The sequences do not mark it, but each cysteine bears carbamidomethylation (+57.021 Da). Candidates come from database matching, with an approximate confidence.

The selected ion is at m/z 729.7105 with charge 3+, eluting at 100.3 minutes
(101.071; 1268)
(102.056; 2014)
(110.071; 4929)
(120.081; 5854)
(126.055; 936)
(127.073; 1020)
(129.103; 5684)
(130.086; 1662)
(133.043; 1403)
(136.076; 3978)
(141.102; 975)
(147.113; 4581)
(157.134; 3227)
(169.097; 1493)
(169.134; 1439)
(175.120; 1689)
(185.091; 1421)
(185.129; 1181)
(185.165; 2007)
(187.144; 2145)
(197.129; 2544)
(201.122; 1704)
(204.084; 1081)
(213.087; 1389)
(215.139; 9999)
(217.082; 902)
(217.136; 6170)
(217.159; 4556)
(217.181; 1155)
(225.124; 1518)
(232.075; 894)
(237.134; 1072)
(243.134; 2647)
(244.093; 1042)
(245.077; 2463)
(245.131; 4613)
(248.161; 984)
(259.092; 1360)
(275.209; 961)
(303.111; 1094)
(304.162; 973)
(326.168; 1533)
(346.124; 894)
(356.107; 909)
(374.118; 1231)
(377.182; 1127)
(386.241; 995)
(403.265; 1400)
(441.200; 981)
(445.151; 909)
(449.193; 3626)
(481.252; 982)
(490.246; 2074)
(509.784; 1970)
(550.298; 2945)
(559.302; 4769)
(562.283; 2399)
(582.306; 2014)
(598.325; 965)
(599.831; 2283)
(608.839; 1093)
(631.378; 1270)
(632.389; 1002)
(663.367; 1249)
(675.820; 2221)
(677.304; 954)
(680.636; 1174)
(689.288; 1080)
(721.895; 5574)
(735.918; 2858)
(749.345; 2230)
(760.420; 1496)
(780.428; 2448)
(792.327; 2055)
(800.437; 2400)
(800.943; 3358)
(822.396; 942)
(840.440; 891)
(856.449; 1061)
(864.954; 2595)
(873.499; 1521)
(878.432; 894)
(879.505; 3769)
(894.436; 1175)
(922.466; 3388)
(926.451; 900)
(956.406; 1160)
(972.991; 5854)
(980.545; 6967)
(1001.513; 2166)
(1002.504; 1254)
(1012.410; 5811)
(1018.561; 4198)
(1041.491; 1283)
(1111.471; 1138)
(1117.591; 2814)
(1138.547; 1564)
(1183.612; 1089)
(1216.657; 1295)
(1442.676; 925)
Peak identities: y1 at 147.113, y2 at 275.209, y3 at 403.265, y5 at 631.378, y6 at 760.420, y7 at 873.499, y12 2+ at 735.918, y13 2+ at 800.437, y14 2+ at 864.954, y15 2+ at 922.466, y16 2+ at 972.991, b2 at 243.134, y1-H2O at 129.103, y1-NH3 at 130.086, y3-NH3 at 386.241, y14-NH3 2+ at 856.449, b2-H2O at 225.124, b3-H2O at 326.168, b4-H2O at 441.200, a1 at 102.056, a2 at 215.139, internal TDE at 346.124, internal DEE-H2O at 356.107, internal DEE at 374.118, imm. Q at 101.071, y13 2+ isotope at 800.943
Best match: ELTDEEAERLQLEIDQKK (99%)
Modifications: none; Formula: C92H155N25O36; Matched intensity: 29%; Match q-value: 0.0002; Protein match: Nuclear migration protein nudC (NUDC, Q9Y266); Protein positions: 106-123; Observed mass: 2186.110 Da; Order not shown by the fragments: E1-L2, A7-Q11, I14-D15

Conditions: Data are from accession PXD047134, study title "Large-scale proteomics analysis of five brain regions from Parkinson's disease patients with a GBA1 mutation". Derived from Homo sapiens. Tissue lysed in 5% SDS, S-Trap digestion with trypsin, nanoUPLC C18 (T3 HSS) 150 min gradient, Q Exactive HFX, data-dependent acquisition Top20. Sample details: material: brain tissue; clinical group: idiopathic Parkinson's disease. The proteins underwent trypsin digestion. Dissociation method: HCD.